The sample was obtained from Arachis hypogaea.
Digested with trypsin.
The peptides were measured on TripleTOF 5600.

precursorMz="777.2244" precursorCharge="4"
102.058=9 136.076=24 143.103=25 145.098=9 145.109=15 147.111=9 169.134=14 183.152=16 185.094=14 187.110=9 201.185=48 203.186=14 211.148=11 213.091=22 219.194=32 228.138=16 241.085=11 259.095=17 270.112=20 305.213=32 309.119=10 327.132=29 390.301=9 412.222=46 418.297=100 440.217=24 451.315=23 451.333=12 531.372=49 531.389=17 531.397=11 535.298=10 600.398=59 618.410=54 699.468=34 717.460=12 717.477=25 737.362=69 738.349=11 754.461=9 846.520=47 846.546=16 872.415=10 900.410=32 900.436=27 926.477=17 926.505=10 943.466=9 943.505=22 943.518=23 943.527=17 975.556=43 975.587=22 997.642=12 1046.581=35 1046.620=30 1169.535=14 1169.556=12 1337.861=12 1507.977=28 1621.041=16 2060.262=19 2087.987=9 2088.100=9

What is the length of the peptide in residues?
Its length is 21 residues.

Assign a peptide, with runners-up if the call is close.
(+304.21)-LISVEEAPDGGLIGLLQVNK(+304.21)K(+304.21)
Certainty: high, 99%

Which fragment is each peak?
cleaved tag 305.213, a(1) 390.301, b(1) 418.297, y(1) 451.315, b(2) 531.389, b(3)-H2O 600.398, b(3) 618.410, b(4)-H2O 699.468, b(4) 717.477, b(5) 846.520, b(6) 975.556, y(3) 997.642, b(7) 1046.620, y(6) 1337.861, y(8) 1507.977, y(9) 1621.041, y(14) 2060.262

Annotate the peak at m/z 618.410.
Identity of m/z 618.410: b(3) - the first 3 residues (LIS), charge 1+.

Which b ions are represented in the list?
b1, b2, b3, b4, b5, b6 and b7.